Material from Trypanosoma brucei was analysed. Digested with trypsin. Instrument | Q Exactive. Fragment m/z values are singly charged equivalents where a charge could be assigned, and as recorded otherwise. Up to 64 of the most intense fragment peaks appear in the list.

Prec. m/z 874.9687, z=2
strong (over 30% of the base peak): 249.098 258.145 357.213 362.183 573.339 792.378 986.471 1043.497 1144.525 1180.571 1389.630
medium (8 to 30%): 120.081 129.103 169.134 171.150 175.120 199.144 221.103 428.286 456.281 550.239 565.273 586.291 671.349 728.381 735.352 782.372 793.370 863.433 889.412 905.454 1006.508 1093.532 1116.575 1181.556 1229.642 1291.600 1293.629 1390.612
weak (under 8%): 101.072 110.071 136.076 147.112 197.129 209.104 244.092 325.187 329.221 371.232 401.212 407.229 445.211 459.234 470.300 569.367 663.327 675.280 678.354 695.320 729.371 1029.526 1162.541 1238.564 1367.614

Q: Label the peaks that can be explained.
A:
147.112	y1
407.229	y3
735.352	y6
792.378	y7
905.454	y8
1006.508	y9
1093.532	y10
1180.571	y11
1293.629	y12
199.144	b2
456.281	b5
569.367	b6
129.103	y1-H2O
671.349	y6-CH4SO
1116.575	y11-CH4SO
1162.541	y11-H2O
325.187	b4-H2O
171.150	a2
428.286	a5
258.145	internal SGL
357.213	internal VSGL

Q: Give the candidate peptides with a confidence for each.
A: VVSGLISSTLGPC[Carbamidomethyl]AM[Oxidation]LK
Confidence: firm
Also possible: none in contention